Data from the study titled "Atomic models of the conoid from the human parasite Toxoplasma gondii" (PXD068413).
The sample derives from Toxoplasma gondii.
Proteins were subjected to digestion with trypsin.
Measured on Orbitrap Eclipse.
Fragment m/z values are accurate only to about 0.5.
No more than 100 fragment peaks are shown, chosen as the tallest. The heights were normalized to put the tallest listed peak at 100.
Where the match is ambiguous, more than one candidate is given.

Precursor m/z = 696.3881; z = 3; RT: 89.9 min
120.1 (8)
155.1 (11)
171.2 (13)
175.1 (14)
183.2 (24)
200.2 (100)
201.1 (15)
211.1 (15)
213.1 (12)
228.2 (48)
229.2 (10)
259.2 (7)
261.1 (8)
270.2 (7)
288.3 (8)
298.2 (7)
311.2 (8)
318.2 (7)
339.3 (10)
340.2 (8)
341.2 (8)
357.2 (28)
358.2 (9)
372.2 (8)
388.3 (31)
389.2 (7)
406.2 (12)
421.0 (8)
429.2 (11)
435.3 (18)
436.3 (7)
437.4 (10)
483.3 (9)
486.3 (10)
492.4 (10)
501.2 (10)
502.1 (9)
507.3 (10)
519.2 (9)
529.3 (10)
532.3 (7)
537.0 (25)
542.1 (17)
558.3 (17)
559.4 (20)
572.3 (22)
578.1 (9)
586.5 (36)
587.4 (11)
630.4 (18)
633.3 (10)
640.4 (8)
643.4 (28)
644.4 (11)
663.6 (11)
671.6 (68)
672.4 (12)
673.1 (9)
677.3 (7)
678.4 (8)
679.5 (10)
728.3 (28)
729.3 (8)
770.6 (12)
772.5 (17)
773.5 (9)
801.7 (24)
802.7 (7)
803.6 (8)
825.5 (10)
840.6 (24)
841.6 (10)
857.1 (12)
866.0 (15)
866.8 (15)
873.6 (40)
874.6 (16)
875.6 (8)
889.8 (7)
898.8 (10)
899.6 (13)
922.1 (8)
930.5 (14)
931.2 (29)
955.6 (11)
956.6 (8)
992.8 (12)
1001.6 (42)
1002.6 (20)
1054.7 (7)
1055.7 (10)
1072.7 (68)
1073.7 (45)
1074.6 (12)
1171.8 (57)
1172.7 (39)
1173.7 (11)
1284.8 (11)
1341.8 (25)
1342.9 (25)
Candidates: {"VAPAPAAVVAGEVDPLASLSPR": "90%"}
Modifications: none | Formula: C93H155N25O29 | Precursor mass error: +0.1 ppm | Share of listed intensity explained: 10% | Bond coverage: 11 of 21 | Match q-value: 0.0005 | Source protein: DNA-directed RNA polymerase subunit beta (TGRH88_078990, A0A7J6K6E4) | Protein positions: 17-38 | Protein's organism: Toxoplasma gondii
Peaks accounted for:
* 840.6 = y8
* 559.4 = y5
* 630.4 = y6
* 175.1 = y1
* 171.2 = b2
* 955.6 = y9
* 841.6 = y8 M+1
* 339.3 = b4
* 507.3 = b6
* 421.0 = y8++
* 341.2 = y3-H2O
* 956.6 = y9 M+1
* 372.2 = y7++
* 677.3 = b8
* 1054.7 = y10